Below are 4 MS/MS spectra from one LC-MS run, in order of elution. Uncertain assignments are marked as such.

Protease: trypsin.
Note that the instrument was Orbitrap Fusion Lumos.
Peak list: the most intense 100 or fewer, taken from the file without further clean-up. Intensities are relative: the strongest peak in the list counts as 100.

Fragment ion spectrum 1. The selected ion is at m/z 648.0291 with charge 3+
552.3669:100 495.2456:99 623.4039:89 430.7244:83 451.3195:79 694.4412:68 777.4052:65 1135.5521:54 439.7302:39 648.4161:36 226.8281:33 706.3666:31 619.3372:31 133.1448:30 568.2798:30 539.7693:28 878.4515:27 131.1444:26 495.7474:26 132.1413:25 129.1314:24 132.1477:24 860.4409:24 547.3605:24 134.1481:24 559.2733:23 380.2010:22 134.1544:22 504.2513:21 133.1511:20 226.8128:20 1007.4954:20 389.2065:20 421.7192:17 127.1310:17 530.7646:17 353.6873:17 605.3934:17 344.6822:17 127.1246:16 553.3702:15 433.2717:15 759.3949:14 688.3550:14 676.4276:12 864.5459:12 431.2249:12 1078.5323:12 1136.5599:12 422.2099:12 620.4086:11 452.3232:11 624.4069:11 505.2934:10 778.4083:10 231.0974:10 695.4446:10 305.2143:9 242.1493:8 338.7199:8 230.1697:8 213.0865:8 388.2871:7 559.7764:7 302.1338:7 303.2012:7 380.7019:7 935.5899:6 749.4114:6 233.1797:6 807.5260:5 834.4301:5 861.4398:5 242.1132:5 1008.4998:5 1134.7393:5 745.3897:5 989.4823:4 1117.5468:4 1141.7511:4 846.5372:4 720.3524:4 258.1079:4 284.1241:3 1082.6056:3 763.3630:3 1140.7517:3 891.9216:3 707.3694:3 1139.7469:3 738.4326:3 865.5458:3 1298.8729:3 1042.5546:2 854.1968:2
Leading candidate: [TMTpro]-Q[Deamidated]ANSATEAGLAATK[TMTpro]
ID confidence: 0.75
Other candidates: [TMTpro]-QAN[Deamidated]SATEAGLAATK[TMTpro] (0.15)
Same sequence; the site is what is uncertain.
Ion assignments (best match):
127.1246  tag reporter
127.1310  tag reporter
129.1314  tag reporter
131.1444  tag reporter
132.1413  tag reporter
132.1477  tag reporter
133.1448  tag reporter
133.1511  tag reporter
134.1481  tag reporter
134.1544  tag reporter
213.0865  internal-TE-18
231.0974  internal-TE
242.1493  internal-AGL
258.1079  internal-EAG
284.1241  internal-ATE-18
302.1338  internal-ATE
303.2012  y3-18(2+)
305.2143  tag ion
338.7199  y4-18(2+)
451.3195  y1
452.3232  y1 iso1
505.2934  b2
552.3669  y2
553.3702  y2 iso1
605.3934  y3-18
619.3372  b3
623.4039  y3
624.4069  y3 iso1
676.4276  y4-18
688.3550  b4-18
694.4412  y4
695.4446  y4 iso1
706.3666  b4
707.3694  b4 iso1
749.4114  a5
759.3949  b5-18
777.4052  b5
778.4083  b5 iso1
807.5260  y5
846.5372  y6-18
860.4409  b6-18
861.4398  b6-18 iso1
864.5459  y6
865.5458  y6 iso1
878.4515  b6
935.5899  y7
989.4823  b7-18
1007.4954  b7
1008.4998  b7 iso1
1078.5323  b8
1117.5468  b9-18
1135.5521  b9
1136.5599  b9 iso1

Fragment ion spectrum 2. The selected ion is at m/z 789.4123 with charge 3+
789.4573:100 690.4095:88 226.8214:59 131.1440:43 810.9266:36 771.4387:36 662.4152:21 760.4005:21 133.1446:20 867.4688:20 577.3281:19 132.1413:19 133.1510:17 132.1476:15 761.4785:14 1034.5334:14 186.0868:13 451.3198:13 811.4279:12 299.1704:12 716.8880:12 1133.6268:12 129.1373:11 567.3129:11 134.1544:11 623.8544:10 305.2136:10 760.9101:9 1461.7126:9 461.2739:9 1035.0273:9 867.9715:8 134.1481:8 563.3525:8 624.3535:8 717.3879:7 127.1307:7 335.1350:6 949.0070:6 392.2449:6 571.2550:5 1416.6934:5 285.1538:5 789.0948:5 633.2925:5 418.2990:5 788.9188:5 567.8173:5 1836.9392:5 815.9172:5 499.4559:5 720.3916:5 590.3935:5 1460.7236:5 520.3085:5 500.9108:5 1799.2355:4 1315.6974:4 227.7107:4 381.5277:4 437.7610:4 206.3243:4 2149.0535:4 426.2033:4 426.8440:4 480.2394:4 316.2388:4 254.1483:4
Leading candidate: NAIGNYITSGELPDENARK[TMTpro]
ID confidence: 0.99
PTMs: a TMTpro tag on K19; Monoisotopic mass: 2365.2198 Da; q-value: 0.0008
Ion assignments:
127.1307  tag reporter
129.1373  tag reporter
131.1440  tag reporter
132.1413  tag reporter
132.1476  tag reporter
133.1446  tag reporter
133.1510  tag reporter
134.1481  tag reporter
134.1544  tag reporter
186.0868  b2
285.1538  internal-IGN
299.1704  b3
305.2136  tag ion
335.1350  internal-GNY
451.3198  y1
461.2739  y5(2+)
567.3129  y7(2+)
567.8173  y7(2+) iso1
590.3935  y2-17
623.8544  y8(2+)
624.3535  y8(2+) iso1
633.2925  b6
716.8880  y10(2+)
717.3879  y10(2+) iso1
760.4005  y11(2+)
810.9266  y12(2+)
811.4279  y12(2+) iso1
867.4688  y13(2+)
867.9715  y13(2+) iso1
949.0070  y14(2+)
1034.5334  y16(2+)
1035.0273  y16(2+) iso1
1133.6268  y7

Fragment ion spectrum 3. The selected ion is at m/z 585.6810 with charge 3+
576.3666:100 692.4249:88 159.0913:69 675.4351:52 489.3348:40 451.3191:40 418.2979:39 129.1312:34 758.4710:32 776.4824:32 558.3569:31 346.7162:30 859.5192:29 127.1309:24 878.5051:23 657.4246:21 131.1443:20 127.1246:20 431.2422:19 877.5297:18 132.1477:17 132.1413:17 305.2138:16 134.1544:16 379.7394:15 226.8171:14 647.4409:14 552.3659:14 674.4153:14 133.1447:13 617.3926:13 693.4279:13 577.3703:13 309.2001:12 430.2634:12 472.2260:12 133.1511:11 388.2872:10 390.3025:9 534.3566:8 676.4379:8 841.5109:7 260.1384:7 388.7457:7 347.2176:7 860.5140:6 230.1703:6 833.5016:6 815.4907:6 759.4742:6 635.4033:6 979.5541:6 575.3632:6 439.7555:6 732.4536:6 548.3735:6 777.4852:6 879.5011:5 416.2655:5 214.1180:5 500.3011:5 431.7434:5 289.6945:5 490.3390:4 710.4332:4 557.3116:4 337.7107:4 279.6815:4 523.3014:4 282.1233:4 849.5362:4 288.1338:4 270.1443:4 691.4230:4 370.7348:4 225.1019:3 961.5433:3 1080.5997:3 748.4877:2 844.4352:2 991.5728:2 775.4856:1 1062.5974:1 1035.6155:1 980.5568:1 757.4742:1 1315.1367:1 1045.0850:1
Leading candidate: [TMTpro]-IASVTTWGT[Dehydrated]TK[TMTpro]
ID confidence: 0.85
Other candidates: none of these (0.15)
PTMs: a TMTpro tag on the N-terminus, dehydration on T9 and a TMTpro tag on K11; Monoisotopic mass: 1754.0224 Da; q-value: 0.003
Ion assignments:
127.1246  tag reporter
127.1309  tag reporter
129.1312  tag reporter
131.1443  tag reporter
132.1413  tag reporter
132.1477  tag reporter
133.1447  tag reporter
133.1511  tag reporter
134.1544  tag reporter
159.0913  imm(W)
260.1384  internal-TW-28
288.1338  internal-TW
305.2138  tag ion
309.2001  y3-18(2+)
337.7107  y4-18(2+)
346.7162  y4(2+)
347.2176  y4(2+) iso1
390.3025  a1
418.2979  b1
431.2422  y5-17(2+)
431.7434  y5-17(2+) iso1
439.7555  y5(2+)
451.3191  y1
489.3348  b2
490.3390  b2 iso1
534.3566  y2-18
548.3735  a3
552.3659  y2
558.3569  b3-18
576.3666  b3
577.3703  b3 iso1
617.3926  y3-18
635.4033  y3
647.4409  a4
657.4246  b4-18
674.4153  y4-18
675.4351  b4
676.4379  b4 iso1
692.4249  y4
693.4279  y4 iso1
748.4877  a5
758.4710  b5-18
759.4742  b5-18 iso1
776.4824  b5
777.4852  b5 iso1
849.5362  a6
859.5192  b6-18
877.5297  b6
878.5051  y5
879.5011  y5 iso1
961.5433  y6-18
979.5541  y6
980.5568  y6 iso1
1062.5974  y7-18
1080.5997  y7

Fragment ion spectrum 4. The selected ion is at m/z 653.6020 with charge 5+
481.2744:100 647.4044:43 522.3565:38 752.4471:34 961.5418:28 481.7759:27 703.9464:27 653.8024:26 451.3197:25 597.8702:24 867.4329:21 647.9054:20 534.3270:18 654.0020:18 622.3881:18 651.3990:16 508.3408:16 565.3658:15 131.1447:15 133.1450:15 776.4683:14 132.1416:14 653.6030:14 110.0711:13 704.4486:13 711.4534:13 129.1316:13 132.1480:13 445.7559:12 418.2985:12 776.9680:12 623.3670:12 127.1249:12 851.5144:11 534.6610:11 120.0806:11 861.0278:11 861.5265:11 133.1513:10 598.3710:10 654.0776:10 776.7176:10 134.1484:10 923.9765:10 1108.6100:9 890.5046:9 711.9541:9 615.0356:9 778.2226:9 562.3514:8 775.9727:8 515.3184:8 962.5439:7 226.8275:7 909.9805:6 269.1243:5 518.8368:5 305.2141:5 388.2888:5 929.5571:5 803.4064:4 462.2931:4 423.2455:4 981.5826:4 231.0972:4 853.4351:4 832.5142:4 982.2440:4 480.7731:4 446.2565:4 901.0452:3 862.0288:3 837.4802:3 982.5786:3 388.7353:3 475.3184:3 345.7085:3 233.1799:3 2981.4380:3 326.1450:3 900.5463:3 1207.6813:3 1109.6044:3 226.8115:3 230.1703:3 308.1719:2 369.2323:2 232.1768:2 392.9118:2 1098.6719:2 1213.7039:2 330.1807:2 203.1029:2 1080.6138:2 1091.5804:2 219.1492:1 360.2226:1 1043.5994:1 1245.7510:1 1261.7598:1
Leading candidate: [TMTpro]-DK[TMTpro]AISAVIHGLEGPIK[TMTpro]VN[Deamidated]GK[TMTpro]
ID confidence: 0.95
PTMs: a TMTpro tag on the N-terminus, a TMTpro tag on K2, a TMTpro tag on K16, deamidation on N18 and a TMTpro tag on K20; Monoisotopic mass: 3262.9759 Da; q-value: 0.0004
Ion assignments:
110.0711  imm(H)
127.1249  tag reporter
129.1316  tag reporter
131.1447  tag reporter
132.1416  tag reporter
132.1480  tag reporter
133.1450  tag reporter
133.1513  tag reporter
134.1484  tag reporter
305.2141  tag ion
308.1719  internal-IHG
451.3197  y1
462.2931  b3(2+)
508.3408  y2
515.3184  b9(3+)
518.8368  b4(2+)
534.3270  b10(3+)
534.6610  b10(3+) iso1
562.3514  b5(2+)
597.8702  b6(2+)
598.3710  b6(2+) iso1
615.0356  b12(3+)
623.3670  y3
647.4044  b7(2+)
647.9054  b7(2+) iso1
653.6030  p(5+)
653.8024  p(5+) iso1
654.0020  p(5+) iso2
703.9464  b8(2+)
704.4486  b8(2+) iso1
711.4534  y8(2+)
711.9541  y8(2+) iso1
775.9727  y9(2+)
776.4683  y9(2+) iso1
776.9680  y9(2+) iso2
832.5142  y10(2+)
861.0278  y11(2+)
861.5265  y11(2+) iso1
862.0288  y11(2+) iso2
929.5571  y12(2+)